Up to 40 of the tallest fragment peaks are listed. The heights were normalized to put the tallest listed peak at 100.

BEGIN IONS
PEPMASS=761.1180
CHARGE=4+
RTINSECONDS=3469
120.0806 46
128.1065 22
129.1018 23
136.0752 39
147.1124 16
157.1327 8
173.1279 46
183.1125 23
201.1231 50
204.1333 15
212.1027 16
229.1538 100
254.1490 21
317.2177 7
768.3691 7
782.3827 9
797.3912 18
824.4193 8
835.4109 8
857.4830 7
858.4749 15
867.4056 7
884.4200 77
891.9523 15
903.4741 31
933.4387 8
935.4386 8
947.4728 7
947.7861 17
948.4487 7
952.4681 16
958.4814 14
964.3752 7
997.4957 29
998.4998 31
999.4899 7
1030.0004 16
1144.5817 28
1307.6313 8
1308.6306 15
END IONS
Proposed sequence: VTAIDDKDFGLNSEVEYFISNDNHLGK selected as M+1
How sure: fairly confident
PTMs: none; Explained intensity: 61%; Bond coverage: 11 of 26; From protein: Protocadherin Fat 4 (FAT4, Q6V0I7); Position in protein: 3005-3031; Precursor neutral mass: 3040.443 Da (M+1 peak)
Fragment assignments: 120.0806 = F immonium; 129.1018 = y1-H2O; 136.0752 = Y immonium; 147.1124 = y1; 173.1279 = a2; 183.1125 = b2-H2O; 201.1231 = b2; 204.1333 = y2; 254.1490 = b3-H2O; 317.2177 = y3; 768.3691 = y13(2+); 797.3912 = y7; 867.4056 = b16(2+); 884.4200 = y8; 933.4387 = y16(2+); 997.4957 = y9; 998.4998 = y9 M+1; 1144.5817 = y10; 1307.6313 = y11; 1308.6306 = y11 M+1

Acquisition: The sample is from Homo sapiens. The peptides come from proteins digested with trypsin. Fragmentation was carried out by HCD.